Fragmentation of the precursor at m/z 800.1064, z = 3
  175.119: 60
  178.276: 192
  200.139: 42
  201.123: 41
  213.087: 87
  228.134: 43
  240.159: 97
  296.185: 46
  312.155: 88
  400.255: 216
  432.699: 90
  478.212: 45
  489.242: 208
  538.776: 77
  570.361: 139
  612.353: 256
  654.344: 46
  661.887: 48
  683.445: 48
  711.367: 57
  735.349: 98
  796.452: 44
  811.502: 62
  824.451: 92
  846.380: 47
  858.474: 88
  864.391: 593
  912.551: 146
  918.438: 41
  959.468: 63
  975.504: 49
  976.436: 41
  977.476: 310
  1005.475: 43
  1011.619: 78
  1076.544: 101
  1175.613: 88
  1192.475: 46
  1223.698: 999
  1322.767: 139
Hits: {"[Acetyl]-C[Carbamidomethyl]KFTGVEIVVPDVTQLGLPGVK": "uncertain, 55%", "C[Carbamidomethyl]K[Acetyl]FTGVEIVVPDVTQLGLPGVK": "uncertain, 40%"}
The fragments leave the site open.
Protein match: DNA replication licensing factor MCM6 (MCM6, P53091)
Residues: 395-416
Species: Saccharomyces cerevisiae
Ion assignments (first sequence): [(1223.698, "y12"), (864.391, "b7"), (977.476, "b8"), (612.353, "y12++"), (400.255, "y4"), (489.242, "b8++"), (912.551, "y9"), (570.361, "y6"), (1322.767, "y13"), (1076.544, "b9"), (735.349, "b6"), (432.699, "b7++"), (312.155, "VPD internal"), (1175.613, "b10"), (213.087, "PD internal"), (1011.619, "y10"), (538.776, "b9++"), (959.468, "b8-H2O"), (811.502, "y8"), (661.887, "y13++"), (683.445, "y7"), (846.380, "b7-H2O"), (654.344, "PDVTQL internal"), (478.212, "b3"), (201.123, "VT internal")]

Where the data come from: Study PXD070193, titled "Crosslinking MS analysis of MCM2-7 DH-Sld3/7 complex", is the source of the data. Sample from Saccharomyces cerevisiae. Sample conditions: run type: fraction series; material: purified MCM2-7 double hexamer-Sld3/Sld7 protein complex; treatment: BS3 crosslinking; dose: 5 mM BS3; extract: tryptic peptides, size exclusion enriched crosslinked peptides; fraction: SEC fraction 6. Proteins were cut into peptides with trypsin. Analysis was carried out on Orbitrap Fusion Lumos.